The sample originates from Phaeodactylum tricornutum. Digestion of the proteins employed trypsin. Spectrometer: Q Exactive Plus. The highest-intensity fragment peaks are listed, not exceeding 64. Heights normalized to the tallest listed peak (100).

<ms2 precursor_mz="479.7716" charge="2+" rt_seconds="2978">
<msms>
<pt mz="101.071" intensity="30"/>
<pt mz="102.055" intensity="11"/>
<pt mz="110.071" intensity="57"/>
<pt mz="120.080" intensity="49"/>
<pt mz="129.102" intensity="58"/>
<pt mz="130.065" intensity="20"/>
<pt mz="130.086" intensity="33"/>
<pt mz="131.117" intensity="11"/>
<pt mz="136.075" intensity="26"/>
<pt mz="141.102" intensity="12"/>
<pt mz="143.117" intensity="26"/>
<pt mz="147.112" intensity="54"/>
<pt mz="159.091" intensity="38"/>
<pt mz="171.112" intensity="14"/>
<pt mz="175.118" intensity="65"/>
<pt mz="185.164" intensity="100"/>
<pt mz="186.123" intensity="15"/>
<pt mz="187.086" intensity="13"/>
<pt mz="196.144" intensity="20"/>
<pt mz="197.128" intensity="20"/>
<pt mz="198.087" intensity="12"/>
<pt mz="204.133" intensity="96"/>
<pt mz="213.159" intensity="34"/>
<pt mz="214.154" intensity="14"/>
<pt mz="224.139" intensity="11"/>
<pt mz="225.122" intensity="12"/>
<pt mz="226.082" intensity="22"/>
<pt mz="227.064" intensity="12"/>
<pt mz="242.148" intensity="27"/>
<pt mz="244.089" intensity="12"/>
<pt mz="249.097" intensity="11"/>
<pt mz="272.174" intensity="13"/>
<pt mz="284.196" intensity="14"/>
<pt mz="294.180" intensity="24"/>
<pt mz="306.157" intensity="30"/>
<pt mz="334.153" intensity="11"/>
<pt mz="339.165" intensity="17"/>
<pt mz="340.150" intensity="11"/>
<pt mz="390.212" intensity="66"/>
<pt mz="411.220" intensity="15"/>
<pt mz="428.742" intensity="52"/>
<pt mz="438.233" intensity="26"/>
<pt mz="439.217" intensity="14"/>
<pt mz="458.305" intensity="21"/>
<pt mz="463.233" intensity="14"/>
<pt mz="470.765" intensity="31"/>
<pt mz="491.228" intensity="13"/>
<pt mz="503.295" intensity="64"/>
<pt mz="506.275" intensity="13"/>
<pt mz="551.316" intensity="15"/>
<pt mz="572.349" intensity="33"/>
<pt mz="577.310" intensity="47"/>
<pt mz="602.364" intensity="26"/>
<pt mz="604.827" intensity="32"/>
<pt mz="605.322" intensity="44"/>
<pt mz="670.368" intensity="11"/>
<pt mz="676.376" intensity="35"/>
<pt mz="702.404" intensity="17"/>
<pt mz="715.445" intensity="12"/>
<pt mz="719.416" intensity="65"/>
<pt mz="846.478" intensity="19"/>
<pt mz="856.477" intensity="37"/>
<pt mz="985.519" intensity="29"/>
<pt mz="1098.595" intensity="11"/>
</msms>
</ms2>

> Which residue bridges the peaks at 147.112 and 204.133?
Gap of 57.021 observed, consistent with residue mass 57.021 for glycine (G).

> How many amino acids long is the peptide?
8 residues long.

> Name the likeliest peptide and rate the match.
QDLVLWGK (0.99)

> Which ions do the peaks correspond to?
101.071 (a1); 129.102 (y1-H2O); 130.086 (y1-NH3); 147.112 (y1); 159.091 (W immonium); 186.123 (y2-H2O); 204.133 (y2); 226.082 (b2-H2O); 227.064 (b2-NH3); 244.089 (b2); 339.165 (b3-H2O); 340.150 (b3-NH3); 390.212 (y3); 438.233 (b4-H2O); 439.217 (b4-NH3); 470.765 (prec-H2O^2+); 503.295 (y4); 551.316 (b5-H2O); 602.364 (y5); 715.445 (y6)

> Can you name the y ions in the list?
y1, y2, y3, y4, y5 and y6.

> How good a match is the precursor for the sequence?
The calculated m/z equals 479.7715; accordingly, the error equals +0.3 ppm.

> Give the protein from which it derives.
Clathrin heavy chain (CHC, B7G4Y3), residues 940 to 947.

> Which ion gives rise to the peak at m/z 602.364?
The peak at m/z 602.364 comes from y5, that is, the last 5 residues (VLWGK), charge 1+.